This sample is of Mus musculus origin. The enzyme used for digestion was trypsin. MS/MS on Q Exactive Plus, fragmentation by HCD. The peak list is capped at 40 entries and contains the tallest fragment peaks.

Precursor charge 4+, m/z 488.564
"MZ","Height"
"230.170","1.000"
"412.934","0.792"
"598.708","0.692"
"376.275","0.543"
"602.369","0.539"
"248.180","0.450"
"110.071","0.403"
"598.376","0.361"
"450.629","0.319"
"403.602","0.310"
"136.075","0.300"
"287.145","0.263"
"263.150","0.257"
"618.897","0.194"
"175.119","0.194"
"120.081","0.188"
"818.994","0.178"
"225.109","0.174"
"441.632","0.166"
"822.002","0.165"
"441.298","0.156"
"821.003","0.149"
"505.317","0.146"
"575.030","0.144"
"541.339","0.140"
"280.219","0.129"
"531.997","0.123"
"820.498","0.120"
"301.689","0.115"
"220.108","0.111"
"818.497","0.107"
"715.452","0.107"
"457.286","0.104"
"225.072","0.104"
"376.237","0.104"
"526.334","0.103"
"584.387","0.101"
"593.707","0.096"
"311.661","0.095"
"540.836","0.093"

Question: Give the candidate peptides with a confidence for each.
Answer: [+229.1629]-K[+229.1629]YK[+229.1629]ELPEK[+229.1629] (very high, 99%)

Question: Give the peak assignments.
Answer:
- 376.275: y1
- 505.317: y2
- 602.369: y3
- 301.689: y3²⁺
- 715.452: y4
- 618.897: b4²⁺
- 412.934: b4³⁺
- 450.629: b5³⁺
- 136.075: immonium Y
- 230.170: tag ion